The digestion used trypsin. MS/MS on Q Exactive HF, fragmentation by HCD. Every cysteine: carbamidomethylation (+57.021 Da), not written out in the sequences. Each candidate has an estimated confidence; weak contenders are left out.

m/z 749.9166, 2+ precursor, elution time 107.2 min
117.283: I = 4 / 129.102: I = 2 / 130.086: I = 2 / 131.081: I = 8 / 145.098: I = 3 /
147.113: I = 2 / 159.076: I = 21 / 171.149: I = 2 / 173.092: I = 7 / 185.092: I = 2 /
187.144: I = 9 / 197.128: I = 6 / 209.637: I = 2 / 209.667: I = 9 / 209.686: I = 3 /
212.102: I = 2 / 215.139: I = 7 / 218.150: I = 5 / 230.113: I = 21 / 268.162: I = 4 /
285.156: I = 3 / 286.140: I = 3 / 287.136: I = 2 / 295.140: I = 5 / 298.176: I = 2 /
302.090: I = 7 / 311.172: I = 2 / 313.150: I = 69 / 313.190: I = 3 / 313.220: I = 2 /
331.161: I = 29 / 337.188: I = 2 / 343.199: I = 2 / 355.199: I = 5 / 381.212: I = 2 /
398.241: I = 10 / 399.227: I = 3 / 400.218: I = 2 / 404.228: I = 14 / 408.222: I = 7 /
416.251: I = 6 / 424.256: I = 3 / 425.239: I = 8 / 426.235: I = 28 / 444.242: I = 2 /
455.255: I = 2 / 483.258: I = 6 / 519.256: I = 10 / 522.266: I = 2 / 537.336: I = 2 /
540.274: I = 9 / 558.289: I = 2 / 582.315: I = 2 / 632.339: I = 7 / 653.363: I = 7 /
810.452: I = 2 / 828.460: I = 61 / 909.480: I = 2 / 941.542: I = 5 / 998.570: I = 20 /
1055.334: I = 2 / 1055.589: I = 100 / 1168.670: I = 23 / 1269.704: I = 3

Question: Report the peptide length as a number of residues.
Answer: Peptide length = 15 residues.

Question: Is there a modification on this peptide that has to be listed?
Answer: None.

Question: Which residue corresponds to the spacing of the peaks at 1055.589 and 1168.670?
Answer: They sit 113.081 apart, and that matches leucine or isoleucine (L/I) (residue mass 113.084).

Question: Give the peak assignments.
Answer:
147.113 y1
218.150 y2
404.228 y3
519.256 y4
632.339 y5
828.460 y7
941.542 y8
998.570 y9
1055.589 y10
1168.670 y11
159.076 b2
230.113 b3
331.161 b4
444.242 b5
558.289 b7
129.102 y1-18
130.086 y1-17
810.452 y7-18
212.102 b3-18
313.150 b4-18
426.235 b5-18
483.258 b6-18
540.274 b7-18
653.363 b8-18
131.081 a2
416.251 a5
145.098 int. AT-28
173.092 int. AT
187.144 int. TI-28
197.128 int. PV
215.139 int. TI
343.199 int. ATIG
425.239 int. PVLD

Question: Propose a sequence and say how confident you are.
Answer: SAATIGGLPVLDWAK, high, 99%

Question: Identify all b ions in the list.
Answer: b2, b3, b4, b5 and b7.